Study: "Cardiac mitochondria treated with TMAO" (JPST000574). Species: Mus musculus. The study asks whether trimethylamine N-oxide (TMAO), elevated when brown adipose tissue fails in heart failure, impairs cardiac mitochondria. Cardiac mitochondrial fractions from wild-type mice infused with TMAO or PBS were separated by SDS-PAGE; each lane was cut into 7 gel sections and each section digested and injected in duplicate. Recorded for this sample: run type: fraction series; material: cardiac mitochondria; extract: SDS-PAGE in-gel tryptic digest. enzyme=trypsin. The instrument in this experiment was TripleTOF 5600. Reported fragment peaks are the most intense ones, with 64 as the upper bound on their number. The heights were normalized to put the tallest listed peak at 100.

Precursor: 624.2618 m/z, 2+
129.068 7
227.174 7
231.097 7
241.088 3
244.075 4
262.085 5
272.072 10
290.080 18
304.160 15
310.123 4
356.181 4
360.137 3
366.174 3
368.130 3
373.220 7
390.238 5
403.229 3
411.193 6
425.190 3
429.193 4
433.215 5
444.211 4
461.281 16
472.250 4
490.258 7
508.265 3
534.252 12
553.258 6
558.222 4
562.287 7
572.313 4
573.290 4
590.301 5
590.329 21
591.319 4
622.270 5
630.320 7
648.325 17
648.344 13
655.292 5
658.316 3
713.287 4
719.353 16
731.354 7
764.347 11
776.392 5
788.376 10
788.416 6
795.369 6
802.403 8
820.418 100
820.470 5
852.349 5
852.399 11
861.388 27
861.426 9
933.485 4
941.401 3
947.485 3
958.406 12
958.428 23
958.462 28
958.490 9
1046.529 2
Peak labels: 262.09 (a2+), 272.07 (b2-H2O+), 290.08 (b2+), 304.16 (y2+), 360.14 (int. ETE), 534.25 (y4+), 655.29 (int. PPTETE), 764.35 (y6+), 861.39 (y7+), 958.46 (y8+)
Peptide matches:
* EC[Carbamidomethyl]PPTETEER [0.99]
Monoisotopic mass: 1246.5136 Da | Intensity explained: 23% | Bond coverage: 5 of 9 | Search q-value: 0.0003 | Protein match: Malonyl-CoA decarboxylase, mitochondrial (Mlycd, Q99J39) | Order not shown by the fragments: E1-C2, T5-E6, T7-E8, E9-R10